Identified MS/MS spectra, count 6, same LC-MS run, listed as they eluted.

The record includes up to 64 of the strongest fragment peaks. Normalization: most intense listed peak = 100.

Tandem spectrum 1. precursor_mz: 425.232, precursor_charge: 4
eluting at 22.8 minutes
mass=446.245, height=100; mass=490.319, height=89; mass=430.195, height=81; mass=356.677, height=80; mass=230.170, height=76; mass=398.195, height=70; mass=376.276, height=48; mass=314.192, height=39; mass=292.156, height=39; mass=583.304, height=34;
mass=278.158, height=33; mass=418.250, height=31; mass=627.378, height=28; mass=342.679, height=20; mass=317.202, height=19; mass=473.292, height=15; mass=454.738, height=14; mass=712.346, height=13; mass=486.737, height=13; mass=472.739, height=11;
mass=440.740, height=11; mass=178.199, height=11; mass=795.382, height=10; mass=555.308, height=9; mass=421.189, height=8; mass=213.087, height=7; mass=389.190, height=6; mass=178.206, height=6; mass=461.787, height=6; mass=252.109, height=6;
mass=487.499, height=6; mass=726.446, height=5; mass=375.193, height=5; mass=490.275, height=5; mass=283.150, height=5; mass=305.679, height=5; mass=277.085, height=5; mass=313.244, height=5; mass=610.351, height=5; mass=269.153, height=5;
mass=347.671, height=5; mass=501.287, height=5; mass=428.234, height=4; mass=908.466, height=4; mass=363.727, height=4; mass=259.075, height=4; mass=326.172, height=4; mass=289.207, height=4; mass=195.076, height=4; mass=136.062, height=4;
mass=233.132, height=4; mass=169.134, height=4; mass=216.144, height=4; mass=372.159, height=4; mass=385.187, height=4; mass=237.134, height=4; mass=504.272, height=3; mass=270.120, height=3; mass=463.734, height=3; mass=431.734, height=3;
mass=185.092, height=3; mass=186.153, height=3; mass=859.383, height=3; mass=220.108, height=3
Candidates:
* (tmt)-SEHEM(ox)LVHNK(tmt) [99%]
Molecular formula: C67[13C]8H122N18[15N]2O22S | Backbone bonds with an ion: 9 of 9 | From protein: E3 ubiquitin-protein ligase DTX3L (Dtx3l, Q3UIR3) | Observed mass: 1696.899 Da
Marked peaks: 376.276: y1, 490.319: y2, 627.378: y3, 314.192: y3^2+, 726.446: y4, 363.727: y4^2+, 317.202: b1, 446.245: b2, 583.304: b3, 292.156: b3^2+, 712.346: b4, 356.677: b4^2+, 859.383: b5, 430.195: b5^2+, 486.737: b6^2+, 473.292: y2-NH3, 610.351: y3-NH3, 305.679: y3-NH3^2+, 428.234: b2-H2O, 283.150: b3-H2O^2+, 347.671: b4-H2O^2+, 795.382: b5-CH4SO, 421.189: b5-H2O^2+, 908.466: b6-CH4SO, 289.207: a1, 418.250: a2, 555.308: a3, 237.134: int(VH), 252.109: int(HN), 259.075: int(EM(ox)-H2O), 277.085: int(EM(ox)), 230.170: whole tag

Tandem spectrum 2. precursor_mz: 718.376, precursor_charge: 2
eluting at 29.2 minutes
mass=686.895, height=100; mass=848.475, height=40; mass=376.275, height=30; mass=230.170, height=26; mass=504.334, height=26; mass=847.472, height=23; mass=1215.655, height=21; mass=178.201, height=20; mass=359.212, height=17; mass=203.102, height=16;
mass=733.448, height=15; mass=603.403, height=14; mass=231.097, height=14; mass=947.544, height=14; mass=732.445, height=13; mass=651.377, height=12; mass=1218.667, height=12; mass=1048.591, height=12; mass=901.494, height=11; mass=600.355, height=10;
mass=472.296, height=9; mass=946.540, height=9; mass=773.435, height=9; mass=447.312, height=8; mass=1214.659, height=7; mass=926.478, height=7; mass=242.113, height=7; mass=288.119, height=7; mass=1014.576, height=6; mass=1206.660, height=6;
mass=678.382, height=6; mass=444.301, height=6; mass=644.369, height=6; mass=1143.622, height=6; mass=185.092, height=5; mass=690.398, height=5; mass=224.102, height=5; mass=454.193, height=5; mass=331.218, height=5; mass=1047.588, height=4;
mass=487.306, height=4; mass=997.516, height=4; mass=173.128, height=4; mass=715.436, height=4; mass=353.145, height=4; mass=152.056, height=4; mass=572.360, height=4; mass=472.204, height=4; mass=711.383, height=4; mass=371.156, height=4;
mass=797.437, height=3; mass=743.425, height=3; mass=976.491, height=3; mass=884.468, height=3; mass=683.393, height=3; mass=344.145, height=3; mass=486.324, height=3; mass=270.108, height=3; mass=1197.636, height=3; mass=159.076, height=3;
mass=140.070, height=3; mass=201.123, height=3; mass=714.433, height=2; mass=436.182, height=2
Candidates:
* TEGTTVDEVQK(tmt) [99%]
Molecular formula: C57[13C]4H103N14[15N]O24 | Backbone bonds with an ion: 9 of 10 | From protein: Complement component C8 alpha chain (C8a, Q8K182) | Observed mass: 1434.737 Da
Marked peaks: 376.275: y1, 504.334: y2, 603.403: y3, 732.445: y4, 847.472: y5, 946.540: y6, 1047.588: y7, 231.097: b2, 288.119: b3, 486.324: y2-H2O, 487.306: y2-NH3, 714.433: y4-H2O, 270.108: b3-H2O, 371.156: b4-H2O, 472.204: b5-H2O, 203.102: a2, 344.145: int(VDE), 230.170: whole tag

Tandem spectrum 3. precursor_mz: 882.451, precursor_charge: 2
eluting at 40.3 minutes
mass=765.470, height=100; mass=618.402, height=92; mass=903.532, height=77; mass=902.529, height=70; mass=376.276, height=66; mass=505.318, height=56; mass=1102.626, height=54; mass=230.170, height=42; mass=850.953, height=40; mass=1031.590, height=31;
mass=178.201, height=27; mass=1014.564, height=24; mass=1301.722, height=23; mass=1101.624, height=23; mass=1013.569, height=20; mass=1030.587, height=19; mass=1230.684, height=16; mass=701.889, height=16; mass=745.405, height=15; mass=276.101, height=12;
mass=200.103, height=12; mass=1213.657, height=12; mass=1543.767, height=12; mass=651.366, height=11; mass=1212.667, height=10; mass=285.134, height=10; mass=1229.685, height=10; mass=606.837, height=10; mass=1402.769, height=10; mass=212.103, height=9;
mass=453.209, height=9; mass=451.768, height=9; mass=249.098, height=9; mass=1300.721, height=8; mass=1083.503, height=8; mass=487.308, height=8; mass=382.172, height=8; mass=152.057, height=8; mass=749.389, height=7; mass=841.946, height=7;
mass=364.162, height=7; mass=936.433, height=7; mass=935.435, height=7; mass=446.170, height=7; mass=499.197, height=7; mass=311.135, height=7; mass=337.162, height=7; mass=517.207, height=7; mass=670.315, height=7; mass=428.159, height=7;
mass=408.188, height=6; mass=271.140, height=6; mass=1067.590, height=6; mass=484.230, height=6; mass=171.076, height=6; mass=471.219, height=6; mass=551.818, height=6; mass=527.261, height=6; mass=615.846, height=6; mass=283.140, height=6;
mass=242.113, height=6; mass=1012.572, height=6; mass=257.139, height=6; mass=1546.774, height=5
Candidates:
* AGM(ox)STAQAQHFLEK(tmt) [99%]
Molecular formula: C73[13C]4H123N20[15N]O24S | Backbone bonds with an ion: 10 of 13 | From protein: Glutathione S-transferase kappa 1 (Gstk1, Q9DCM2) | Observed mass: 1762.887 Da
Marked peaks: 376.276: y1, 505.318: y2, 618.402: y3, 765.470: y4, 902.529: y5, 1030.587: y6, 1101.624: y7, 1229.685: y8, 1300.721: y9, 276.101: b3, 487.308: y2-H2O, 1012.572: y6-H2O, 1013.569: y6-NH3, 1212.667: y8-NH3, 606.837: y8-NH3^2+, 212.103: b3-CH4SO, 446.170: b5-H2O, 471.219: b6-CH4SO, 517.207: b6-H2O, 670.315: b8-CH4SO, 935.435: b10-CH4SO, 200.103: int(AQ), 257.139: int(HF-CO), 271.140: int(AQA), 285.134: int(HF), 337.162: int(AQH), 484.230: int(AQHF), 527.261: int(HFLE), 230.170: whole tag, 903.532: y5 M+1, 936.433: b10-CH4SO M+1, 1014.564: y6-NH3 M+1

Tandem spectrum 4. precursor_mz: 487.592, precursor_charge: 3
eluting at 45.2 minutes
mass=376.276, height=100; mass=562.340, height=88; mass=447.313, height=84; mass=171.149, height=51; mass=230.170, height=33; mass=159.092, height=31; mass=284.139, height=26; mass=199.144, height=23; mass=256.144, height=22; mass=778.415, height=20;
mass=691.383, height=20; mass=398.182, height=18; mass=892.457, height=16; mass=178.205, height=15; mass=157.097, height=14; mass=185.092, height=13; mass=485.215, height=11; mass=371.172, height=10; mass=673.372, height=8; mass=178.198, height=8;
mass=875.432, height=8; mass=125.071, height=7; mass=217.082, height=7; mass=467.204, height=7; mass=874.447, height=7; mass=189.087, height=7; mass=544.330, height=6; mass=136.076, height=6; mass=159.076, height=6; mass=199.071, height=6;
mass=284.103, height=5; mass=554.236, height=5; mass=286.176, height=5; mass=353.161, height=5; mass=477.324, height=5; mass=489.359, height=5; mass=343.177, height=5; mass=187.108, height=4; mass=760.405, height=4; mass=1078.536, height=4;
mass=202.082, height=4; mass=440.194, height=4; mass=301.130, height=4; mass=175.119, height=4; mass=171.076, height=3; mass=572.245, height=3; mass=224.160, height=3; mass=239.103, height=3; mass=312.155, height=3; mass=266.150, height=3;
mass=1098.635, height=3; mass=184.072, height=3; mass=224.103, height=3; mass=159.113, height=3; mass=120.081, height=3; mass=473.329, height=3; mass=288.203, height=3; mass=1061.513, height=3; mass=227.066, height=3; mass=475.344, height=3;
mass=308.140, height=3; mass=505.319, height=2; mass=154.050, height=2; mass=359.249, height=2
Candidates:
* VVSPWNSEDAK(tmt) [99%]
Molecular formula: C62[13C]4H102N15[15N]O21 | Backbone bonds with an ion: 9 of 10 | From protein: Pyruvate dehydrogenase E1 component subunit beta, mitochondrial (Pdhb, Q9D051) | Observed mass: 1459.754 Da
Marked peaks: 376.276: y1, 447.313: y2, 224.160: y2^2+, 562.340: y3, 691.383: y4, 778.415: y5, 892.457: y6, 1078.536: y7, 199.144: b2, 286.176: b3, 359.249: y1-NH3, 544.330: y3-H2O, 673.372: y4-H2O, 760.405: y5-H2O, 874.447: y6-H2O, 875.432: y6-NH3, 1061.513: y7-NH3, 171.149: a2, 157.097: int(SP-CO), 159.113: int(VS-CO), 184.072: int(NS-H2O), 185.092: int(SP), 187.108: int(VS), 189.087: int(SE-CO), 199.071: int(SE-H2O), 202.082: int(NS), 217.082: int(SE), 256.144: int(PW-CO), 284.139: int(PW), 301.130: int(WN), 353.161: int(SPW-H2O), 371.172: int(SPW), 398.182: int(PWN), 485.215: int(SPWN), 159.092: imm W, 230.170: whole tag

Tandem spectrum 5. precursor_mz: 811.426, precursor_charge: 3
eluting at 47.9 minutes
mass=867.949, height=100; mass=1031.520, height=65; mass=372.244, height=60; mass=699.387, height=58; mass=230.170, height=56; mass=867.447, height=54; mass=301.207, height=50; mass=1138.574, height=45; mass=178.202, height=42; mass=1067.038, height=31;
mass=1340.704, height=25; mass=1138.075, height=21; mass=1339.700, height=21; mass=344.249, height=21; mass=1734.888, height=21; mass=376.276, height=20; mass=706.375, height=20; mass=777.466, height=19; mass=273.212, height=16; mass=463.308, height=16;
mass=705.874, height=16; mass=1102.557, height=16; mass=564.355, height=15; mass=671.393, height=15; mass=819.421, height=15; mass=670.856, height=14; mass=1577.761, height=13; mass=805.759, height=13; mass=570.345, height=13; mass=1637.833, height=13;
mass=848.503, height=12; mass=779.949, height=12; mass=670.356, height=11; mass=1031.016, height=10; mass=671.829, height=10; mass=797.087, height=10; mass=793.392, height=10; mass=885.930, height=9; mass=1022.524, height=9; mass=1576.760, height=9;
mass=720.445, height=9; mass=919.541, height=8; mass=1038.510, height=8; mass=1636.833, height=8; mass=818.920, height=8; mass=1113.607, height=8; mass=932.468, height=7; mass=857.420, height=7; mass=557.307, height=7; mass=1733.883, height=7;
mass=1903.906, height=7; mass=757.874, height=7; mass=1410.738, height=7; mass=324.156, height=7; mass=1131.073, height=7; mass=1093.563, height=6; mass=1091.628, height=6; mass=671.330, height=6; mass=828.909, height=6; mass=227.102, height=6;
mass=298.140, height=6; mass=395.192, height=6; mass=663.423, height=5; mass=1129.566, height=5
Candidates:
* (tmt)-AAPTEPPEAPEATAAGGVTSK(tmt), carrying a sodium ion in place of a proton (+21.982 Da) at an undetermined site [90%]
From protein: Triokinase/FMN cyclase (Tkfc, Q8VC30) | Observed mass: 2431.256 Da
Marked peaks: 376.276: y1, 463.308: y2, 564.355: y3, 663.423: y4, 720.445: y5, 777.466: y6, 848.503: y7, 919.541: y8, 1091.628: y10, 1339.700: y12, 670.356: y12^2+, 1410.738: y13, 705.874: y13^2+, 1636.833: y15, 818.920: y15^2+, 1733.883: y16, 867.447: y16^2+, 1031.016: y19^2+, 301.207: b1, 372.244: b2, 570.345: b4, 699.387: b5, 1093.563: b9, 273.212: a1, 344.249: a2, 671.393: a5, 805.759: precursor-NH3^3+, 227.102: int(EP), 298.140: int(PEA), 324.156: int(EPP), 395.192: int(PPEA), 230.170: whole tag, 670.856: y12^2+ M+1, 706.375: y13^2+ M+1, 819.421: y15^2+ M+1, 867.949: y16^2+ M+1, 1340.704: y12 M+1, 1637.833: y15 M+1

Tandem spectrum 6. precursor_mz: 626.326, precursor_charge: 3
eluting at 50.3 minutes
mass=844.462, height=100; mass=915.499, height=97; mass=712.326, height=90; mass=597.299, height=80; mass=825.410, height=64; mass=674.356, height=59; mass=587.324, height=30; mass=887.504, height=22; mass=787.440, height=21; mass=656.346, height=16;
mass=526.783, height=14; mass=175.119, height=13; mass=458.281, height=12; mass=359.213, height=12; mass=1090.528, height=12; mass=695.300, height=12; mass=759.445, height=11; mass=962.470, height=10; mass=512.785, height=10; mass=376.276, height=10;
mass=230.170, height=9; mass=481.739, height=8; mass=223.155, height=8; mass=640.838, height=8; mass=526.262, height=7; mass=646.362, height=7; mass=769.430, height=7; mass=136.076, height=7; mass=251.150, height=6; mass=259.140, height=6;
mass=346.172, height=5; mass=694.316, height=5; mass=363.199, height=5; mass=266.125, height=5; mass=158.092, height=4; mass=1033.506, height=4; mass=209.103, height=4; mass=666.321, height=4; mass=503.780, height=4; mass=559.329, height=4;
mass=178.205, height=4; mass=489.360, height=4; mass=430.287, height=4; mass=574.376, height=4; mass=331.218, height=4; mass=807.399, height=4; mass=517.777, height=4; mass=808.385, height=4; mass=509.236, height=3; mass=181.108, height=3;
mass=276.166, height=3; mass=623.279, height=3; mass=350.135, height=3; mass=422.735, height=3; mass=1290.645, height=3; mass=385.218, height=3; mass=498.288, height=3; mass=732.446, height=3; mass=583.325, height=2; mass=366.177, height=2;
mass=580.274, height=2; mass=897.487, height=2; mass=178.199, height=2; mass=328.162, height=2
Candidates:
* (tmt)-EVESIGAHLN(deam)AYSTR [99%]
Molecular formula: C78[13C]4H130N21[15N]O28 | Backbone bonds with an ion: 14 of 14 | From protein: Cytochrome b-c1 complex subunit 1, mitochondrial (Uqcrc1, Q9CZ13) | Observed mass: 1875.956 Da
Marked peaks: 175.119: y1, 276.166: y2, 363.199: y3, 526.262: y4, 597.299: y5, 712.326: y6, 825.410: y7, 962.470: y8, 481.739: y8^2+, 1033.506: y9, 1090.528: y10, 1290.645: y12, 359.213: b1, 458.281: b2, 587.324: b3, 674.356: b4, 787.440: b5, 844.462: b6, 915.499: b7, 526.783: b8^2+, 583.325: b9^2+, 640.838: b10^2+, 158.092: y1-NH3, 259.140: y2-NH3, 346.172: y3-NH3, 509.236: y4-NH3, 580.274: y5-NH3, 694.316: y6-H2O, 695.300: y6-NH3, 807.399: y7-H2O, 808.385: y7-NH3, 656.346: b4-H2O, 769.430: b5-H2O, 897.487: b7-H2O, 517.777: b8-H2O^2+, 331.218: a1, 430.287: a2, 559.329: a3, 646.362: a4, 759.445: a5, 887.504: a7, 181.108: int(AH-CO), 209.103: int(AH), 223.155: int(HL-CO), 251.150: int(HL), 266.125: int(GAH), 350.135: int(N(deam)AY), 366.177: int(HLN(deam)), 136.076: imm Y, 230.170: whole tag

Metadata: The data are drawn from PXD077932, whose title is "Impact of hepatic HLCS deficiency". Biological source: Mus musculus. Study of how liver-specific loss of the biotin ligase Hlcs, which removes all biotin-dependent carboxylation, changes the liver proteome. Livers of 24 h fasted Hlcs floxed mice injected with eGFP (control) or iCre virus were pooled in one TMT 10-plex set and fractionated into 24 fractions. Conditions of this sample: run type: fraction series; material: liver; genotype: Hlcs floxed; time: 24 h fasted; tmt mix: eGFP-injected control and iCre-injected Hlcs liver knockout; fraction: 19. Enzyme used for proteolysis: trypsin. Peptides were fragmented with HCD and the spectra were recorded on Orbitrap Fusion Lumos.